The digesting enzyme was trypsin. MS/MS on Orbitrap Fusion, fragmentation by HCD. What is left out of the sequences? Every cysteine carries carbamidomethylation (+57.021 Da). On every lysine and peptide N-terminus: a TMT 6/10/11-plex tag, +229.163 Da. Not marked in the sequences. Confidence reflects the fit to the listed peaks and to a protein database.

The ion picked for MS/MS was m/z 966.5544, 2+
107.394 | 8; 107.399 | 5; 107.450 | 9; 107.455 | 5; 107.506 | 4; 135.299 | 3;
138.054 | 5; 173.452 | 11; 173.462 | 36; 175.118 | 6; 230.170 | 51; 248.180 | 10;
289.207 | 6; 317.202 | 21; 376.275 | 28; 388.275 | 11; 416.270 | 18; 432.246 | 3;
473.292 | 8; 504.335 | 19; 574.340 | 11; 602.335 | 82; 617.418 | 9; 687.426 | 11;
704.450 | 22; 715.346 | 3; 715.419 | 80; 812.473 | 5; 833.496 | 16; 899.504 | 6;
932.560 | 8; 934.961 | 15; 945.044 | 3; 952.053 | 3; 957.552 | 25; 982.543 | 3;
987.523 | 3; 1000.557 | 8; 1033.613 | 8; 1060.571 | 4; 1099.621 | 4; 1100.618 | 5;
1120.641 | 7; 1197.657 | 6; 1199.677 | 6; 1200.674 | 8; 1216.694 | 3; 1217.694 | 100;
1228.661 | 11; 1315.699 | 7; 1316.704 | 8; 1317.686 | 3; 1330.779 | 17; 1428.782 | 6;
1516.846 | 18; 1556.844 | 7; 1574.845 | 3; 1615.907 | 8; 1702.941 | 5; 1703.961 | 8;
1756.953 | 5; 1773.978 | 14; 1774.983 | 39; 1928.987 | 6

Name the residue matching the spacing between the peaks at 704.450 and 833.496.
Observed difference: 129.046. Matching residue: glutamate (E). Residue mass: 129.043.

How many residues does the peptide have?
It contains 14 residues.

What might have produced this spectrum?
#1 SVGELPSTVESLQK (0.99)

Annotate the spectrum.
230.170 → tag ion
289.207 → a1
317.202 → b1
376.275 → y1
388.275 → a2
416.270 → b2
473.292 → b3
504.335 → y2
574.340 → a4
602.335 → b4
617.418 → y3
687.426 → y4-NH3
704.450 → y4
715.419 → b5
812.473 → b6
833.496 → y5
899.504 → b7
932.560 → y6
957.552 → p-H2O++
982.543 → b8-H2O
1000.557 → b8
1033.613 → y7
1099.621 → b9
1100.618 → b9 13C
1120.641 → y8
1199.677 → y9-H2O
1200.674 → y9-NH3
1217.694 → y9
1228.661 → b10
1315.699 → b11
1316.704 → b11 13C
1330.779 → y10
1428.782 → b12
1516.846 → y12
1556.844 → b13
1615.907 → y13

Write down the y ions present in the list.
y1, y2, y3, y4, y5, y6, y7, y8, y9, y10, y12 and y13.

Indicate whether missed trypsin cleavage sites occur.
No.

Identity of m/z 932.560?
The signal at m/z 932.560 is annotated y6: the last 6 residues (VESLQK), charge 1+.